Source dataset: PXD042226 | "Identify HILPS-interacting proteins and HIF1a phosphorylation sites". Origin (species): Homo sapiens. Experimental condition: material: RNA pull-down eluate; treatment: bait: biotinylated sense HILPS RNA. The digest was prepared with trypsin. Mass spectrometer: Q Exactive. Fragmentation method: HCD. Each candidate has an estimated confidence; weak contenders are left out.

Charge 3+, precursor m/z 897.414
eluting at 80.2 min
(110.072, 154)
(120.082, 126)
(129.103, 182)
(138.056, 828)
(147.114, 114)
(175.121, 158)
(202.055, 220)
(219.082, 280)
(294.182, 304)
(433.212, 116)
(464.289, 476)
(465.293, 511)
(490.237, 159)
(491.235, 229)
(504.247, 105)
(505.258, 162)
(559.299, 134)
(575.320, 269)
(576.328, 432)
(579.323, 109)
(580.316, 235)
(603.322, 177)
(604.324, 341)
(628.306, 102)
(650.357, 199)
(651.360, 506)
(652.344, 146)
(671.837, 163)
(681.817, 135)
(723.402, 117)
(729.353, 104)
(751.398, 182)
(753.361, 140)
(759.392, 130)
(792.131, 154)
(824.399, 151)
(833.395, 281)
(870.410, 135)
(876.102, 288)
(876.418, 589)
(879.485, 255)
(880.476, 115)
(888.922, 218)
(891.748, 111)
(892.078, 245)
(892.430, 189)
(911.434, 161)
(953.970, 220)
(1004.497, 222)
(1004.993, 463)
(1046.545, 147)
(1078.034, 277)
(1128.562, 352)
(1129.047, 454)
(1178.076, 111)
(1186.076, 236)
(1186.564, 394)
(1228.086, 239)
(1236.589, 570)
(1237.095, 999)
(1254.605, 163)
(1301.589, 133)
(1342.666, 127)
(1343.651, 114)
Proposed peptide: AM[Oxidation]TDTFTLQAHDQFSPFSSSSGRR
Probability correct: 0.90
Mods: oxidation on M2; Formula: C114H172N34O40S; Theoretical neutral mass: 2689.2191 Da; Cleavages seen: 10 of 23; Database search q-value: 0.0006
Explained peaks:
(110.072, 154) "imm H"
(120.082, 126) "imm F"
(129.103, 182) "?"
(138.056, 828) "?"
(147.114, 114) "?"
(175.121, 158) "y1"
(202.055, 220) "?"
(219.082, 280) "b2"
(294.182, 304) "?"
(433.212, 116) "?"
(464.289, 476) "?"
(465.293, 511) "?"
(490.237, 159) "?"
(491.235, 229) "?"
(504.247, 105) "?"
(505.258, 162) "?"
(559.299, 134) "?"
(575.320, 269) "?"
(576.328, 432) "?"
(579.323, 109) "?"
(580.316, 235) "?"
(603.322, 177) "?"
(604.324, 341) "?"
(628.306, 102) "?"
(650.357, 199) "?"
(651.360, 506) "?"
(652.344, 146) "?"
(671.837, 163) "y12 2+"
(681.817, 135) "?"
(723.402, 117) "?"
(729.353, 104) "y13 2+"
(751.398, 182) "?"
(753.361, 140) "?"
(759.392, 130) "?"
(792.131, 154) "?"
(824.399, 151) "y15-H2O 2+"
(833.395, 281) "y15 2+"
(870.410, 135) "?"
(876.102, 288) "?"
(876.418, 589) "?"
(879.485, 255) "?"
(880.476, 115) "?"
(888.922, 218) "y16-NH3 2+"
(891.748, 111) "precursor-NH3 3+"
(892.078, 245) "precursor-NH3 3+ iso1"
(892.430, 189) "?"
(911.434, 161) "?"
(953.970, 220) "y17 2+"
(1004.497, 222) "y18 2+"
(1004.993, 463) "y18 2+ iso1"
(1046.545, 147) "?"
(1078.034, 277) "y19 2+"
(1128.562, 352) "y20 2+"
(1129.047, 454) "?"
(1178.076, 111) "?"
(1186.076, 236) "y21 2+"
(1186.564, 394) "?"
(1228.086, 239) "y22-NH3 2+"
(1236.589, 570) "y22 2+"
(1237.095, 999) "y22 2+ iso1"
(1254.605, 163) "?"
(1301.589, 133) "y23-NH3 2+"
(1342.666, 127) "y12"
(1343.651, 114) "?"